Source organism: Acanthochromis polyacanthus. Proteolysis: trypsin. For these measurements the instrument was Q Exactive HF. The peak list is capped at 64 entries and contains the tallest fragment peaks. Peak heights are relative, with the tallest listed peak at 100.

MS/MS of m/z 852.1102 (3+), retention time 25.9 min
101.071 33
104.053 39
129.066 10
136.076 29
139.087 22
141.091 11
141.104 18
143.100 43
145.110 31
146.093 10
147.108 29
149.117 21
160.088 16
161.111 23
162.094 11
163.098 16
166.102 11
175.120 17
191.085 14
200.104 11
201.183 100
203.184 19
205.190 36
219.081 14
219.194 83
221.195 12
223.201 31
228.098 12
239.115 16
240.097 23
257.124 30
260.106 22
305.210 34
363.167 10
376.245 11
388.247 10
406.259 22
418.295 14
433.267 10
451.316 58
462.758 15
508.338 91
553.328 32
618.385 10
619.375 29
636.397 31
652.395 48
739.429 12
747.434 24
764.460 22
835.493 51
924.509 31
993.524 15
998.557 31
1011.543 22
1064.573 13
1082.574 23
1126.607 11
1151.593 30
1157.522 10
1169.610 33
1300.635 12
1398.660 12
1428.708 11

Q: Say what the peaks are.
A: 451.316 y1 +K(+304.21), 508.338 y2 +G, 636.397 y3 +Q, 764.460 y4 +Q, 835.493 y5 +A, 998.557 y6 +Y, 1126.607 y7 +Q, 406.259 b1 +(+304.21)-T, 553.328 b2 +F, 652.395 b3 +V, 739.429 b4 +S, 924.509 b6 +NA, 1011.543 b7 +S, 1082.574 b8 +A, 1169.610 b9 +S, 1300.635 b10 +M, 1428.708 b11 +Q, 618.385 y3-H2O, 619.375 y3-NH3, 747.434 y4-NH3, 993.524 b7-H2O, 1064.573 b8-H2O, 1151.593 b9-H2O, 191.085 int(SM-CO), 200.104 int(AQ), 219.081 int(SM), 257.124 int(QQ), 260.106 int(MQ), 363.167 int(QYA), 101.071 Imm-Q, 104.053 Imm-M, 136.076 Imm-Y, 305.210 tag ion

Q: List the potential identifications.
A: (+304.21)-TFVSNASASMQQYAQQGK(+304.21)
Certainty: high, 99%

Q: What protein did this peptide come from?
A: Oxidation resistance protein 1 (A0A3Q1HSE4), residues 516 to 533; it is shared, with other genes numbering 2.